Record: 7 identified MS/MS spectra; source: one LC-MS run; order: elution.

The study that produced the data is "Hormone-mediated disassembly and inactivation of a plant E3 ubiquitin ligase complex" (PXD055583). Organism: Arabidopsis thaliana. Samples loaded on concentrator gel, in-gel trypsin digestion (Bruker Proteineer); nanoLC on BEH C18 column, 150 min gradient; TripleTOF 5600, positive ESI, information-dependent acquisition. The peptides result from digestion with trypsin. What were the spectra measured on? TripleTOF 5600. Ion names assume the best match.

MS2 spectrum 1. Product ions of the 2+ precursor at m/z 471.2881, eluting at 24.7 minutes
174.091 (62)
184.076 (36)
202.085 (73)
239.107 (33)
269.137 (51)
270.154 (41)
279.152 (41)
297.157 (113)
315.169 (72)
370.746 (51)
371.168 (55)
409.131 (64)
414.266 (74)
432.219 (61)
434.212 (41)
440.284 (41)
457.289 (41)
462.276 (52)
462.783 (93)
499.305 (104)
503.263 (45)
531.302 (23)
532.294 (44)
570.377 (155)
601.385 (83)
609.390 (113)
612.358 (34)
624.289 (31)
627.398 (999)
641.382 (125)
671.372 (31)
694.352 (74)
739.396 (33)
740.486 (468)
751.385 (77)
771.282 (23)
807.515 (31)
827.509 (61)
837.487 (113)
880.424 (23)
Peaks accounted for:
457.289 → y4
570.377 → y5 +I
627.398 → y6 +G
740.486 → y7 +I
370.746 → y7(2+)
827.509 → y8 +S
414.266 → y8(2+)
202.085 → b2 +NS
315.169 → b3 +I
641.382 → b6 +GIR
184.076 → b2-H2O
297.157 → b3-H2O
174.091 → a2
462.276 → p-H2O(2+)
Matches:
* NSIGIRPGK (99%)
Error: +17.2 ppm | Matched intensity: 63% | Bond coverage: 6 of 8 | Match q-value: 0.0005

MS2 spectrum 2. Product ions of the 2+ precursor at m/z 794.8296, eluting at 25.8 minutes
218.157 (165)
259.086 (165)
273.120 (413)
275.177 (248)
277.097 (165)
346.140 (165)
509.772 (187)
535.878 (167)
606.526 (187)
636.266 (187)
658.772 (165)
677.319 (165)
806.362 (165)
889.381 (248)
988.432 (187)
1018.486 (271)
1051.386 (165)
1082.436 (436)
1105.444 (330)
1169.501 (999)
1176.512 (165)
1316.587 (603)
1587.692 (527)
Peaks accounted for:
275.177 → y3 +GAK
677.319 → y7
806.362 → y8 +E
1082.436 → y10 +EM(ox)
658.772 → y12(2+) +FS
273.120 → b3 +SGQ
636.266 → b6 +FSE
Matches:
* SGQFSEM(ox)EDASEGAK (90%)
Error: +5.5 ppm | Matched intensity: 27% | Bond coverage: 6 of 14 | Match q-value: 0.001

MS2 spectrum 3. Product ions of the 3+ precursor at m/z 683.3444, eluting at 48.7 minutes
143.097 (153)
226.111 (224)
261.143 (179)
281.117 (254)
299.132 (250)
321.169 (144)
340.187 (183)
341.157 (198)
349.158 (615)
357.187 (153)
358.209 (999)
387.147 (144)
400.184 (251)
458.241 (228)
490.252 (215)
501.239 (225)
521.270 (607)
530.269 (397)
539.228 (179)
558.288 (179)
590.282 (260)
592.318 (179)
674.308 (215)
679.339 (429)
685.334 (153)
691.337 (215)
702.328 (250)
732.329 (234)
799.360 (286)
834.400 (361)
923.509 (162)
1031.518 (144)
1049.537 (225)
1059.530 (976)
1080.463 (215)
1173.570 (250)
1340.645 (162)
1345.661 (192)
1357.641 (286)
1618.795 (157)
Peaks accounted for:
358.209 → y3 +PNK
521.270 → y4 +Y
261.143 → y4(2+)
592.318 → y5 +A
834.400 → y7 +NQ
1059.530 → y9 +PQ
530.269 → y9(2+)
1173.570 → y10 +N
1357.641 → y12 +PS
679.339 → y12(2+)
349.158 → b3 +NSF
590.282 → b6 +VAA
691.337 → b7 +T
1340.645 → y12-NH3
501.239 → b5-H2O
674.308 → b7-NH3
400.184 → int(TPSN)
702.328 → int(PQNQAY)
Matches:
* NSFVAATPSNPQNQAYPNK (99%)
Error: +17.3 ppm | Matched intensity: 62% | Bond coverage: 9 of 18 | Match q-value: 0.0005

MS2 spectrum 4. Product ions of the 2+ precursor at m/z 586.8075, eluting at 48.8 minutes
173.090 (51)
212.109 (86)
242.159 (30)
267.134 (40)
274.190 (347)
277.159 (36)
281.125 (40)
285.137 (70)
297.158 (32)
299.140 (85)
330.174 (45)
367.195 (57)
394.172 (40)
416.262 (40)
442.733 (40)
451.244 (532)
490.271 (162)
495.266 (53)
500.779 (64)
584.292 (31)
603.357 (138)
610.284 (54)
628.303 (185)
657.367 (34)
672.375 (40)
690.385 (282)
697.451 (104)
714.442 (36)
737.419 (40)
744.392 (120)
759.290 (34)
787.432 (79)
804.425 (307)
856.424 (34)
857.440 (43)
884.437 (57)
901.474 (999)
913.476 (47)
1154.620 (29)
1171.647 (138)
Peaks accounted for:
274.190 → y2 +VR
490.271 → y4 +TD
603.357 → y5 +L
690.385 → y6 +S
804.425 → y7 +N
901.474 → y8 +P
451.244 → y8(2+)
500.779 → y9(2+) +V
672.375 → y6-H2O
442.733 → y8-NH3(2+)
281.125 → int(PNS-H2O)
299.140 → int(PNS)
628.303 → int(PNSLTD)
Matches:
* GDVPNSLTDVR (99%)
Error: +14.6 ppm | Matched intensity: 69% | Bond coverage: 7 of 10 | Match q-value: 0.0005

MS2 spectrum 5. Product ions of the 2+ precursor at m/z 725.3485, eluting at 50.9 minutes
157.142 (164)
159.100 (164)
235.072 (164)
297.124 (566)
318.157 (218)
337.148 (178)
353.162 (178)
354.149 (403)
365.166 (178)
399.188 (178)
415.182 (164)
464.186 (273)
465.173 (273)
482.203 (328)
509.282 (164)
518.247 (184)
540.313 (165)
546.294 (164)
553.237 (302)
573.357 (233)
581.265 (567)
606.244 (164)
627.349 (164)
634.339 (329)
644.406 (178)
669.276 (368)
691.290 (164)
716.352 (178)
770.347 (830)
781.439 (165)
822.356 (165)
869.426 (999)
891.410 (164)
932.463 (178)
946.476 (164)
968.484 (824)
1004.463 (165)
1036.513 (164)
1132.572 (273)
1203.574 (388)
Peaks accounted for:
509.282 → y5
770.347 → y7 +TC(cam)
869.426 → y8 +V
968.484 → y9 +V
297.124 → b3 +(pyro)-QGQ
354.149 → b4 +G
482.203 → b5 +Q
581.265 → b6 +V
464.186 → b5-H2O
465.173 → b5-NH3
716.352 → p-H2O(2+)
Matches:
* (pyro)-QGQGQVVTC(cam)SGAFK (90%)
Error: +7.3 ppm | Matched intensity: 48% | Bond coverage: 6 of 13 | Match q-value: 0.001

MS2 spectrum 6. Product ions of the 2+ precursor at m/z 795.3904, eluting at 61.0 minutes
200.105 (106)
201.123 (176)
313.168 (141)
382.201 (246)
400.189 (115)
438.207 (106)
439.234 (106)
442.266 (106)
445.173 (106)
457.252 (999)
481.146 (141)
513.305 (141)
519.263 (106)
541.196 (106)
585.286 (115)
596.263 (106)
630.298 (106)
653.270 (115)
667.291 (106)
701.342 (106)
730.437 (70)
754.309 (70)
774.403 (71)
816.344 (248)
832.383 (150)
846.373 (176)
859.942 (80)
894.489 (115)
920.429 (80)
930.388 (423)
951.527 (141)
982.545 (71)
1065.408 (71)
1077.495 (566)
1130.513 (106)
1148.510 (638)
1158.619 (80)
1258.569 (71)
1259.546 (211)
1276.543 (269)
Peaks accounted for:
457.252 → y4
816.344 → y7 +DED
930.388 → y8 +N
1148.510 → y10 +AF
1276.543 → y11 +Q
201.123 → b2 +IS
442.266 → b4 +IQ
513.305 → b5 +A
774.403 → b7 +FN
1258.569 → y11-H2O
1259.546 → y11-NH3
200.105 → int(QA)
Matches:
* ISIQAFNDEDPQGR (99%)
Error: +11.4 ppm | Matched intensity: 49% | Bond coverage: 7 of 13 | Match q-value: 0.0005

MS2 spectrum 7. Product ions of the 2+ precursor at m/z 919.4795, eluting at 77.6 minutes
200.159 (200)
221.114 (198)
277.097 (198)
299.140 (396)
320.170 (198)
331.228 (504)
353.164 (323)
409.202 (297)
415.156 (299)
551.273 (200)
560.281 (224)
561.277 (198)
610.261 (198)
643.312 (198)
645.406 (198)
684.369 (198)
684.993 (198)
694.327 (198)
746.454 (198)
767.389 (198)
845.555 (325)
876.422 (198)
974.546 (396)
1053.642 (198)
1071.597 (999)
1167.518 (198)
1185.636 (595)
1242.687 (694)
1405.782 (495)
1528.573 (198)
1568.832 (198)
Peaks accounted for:
331.228 → y3 +ALK
645.406 → y7
746.454 → y8 +T
974.546 → y10 +EV
1071.597 → y11 +P
1185.636 → y12 +N
1242.687 → y13 +G
Matches:
* IGVYYGNPEVTSGGIALK (90%)
Error: -9.6 ppm | Matched intensity: 39% | Bond coverage: 7 of 17 | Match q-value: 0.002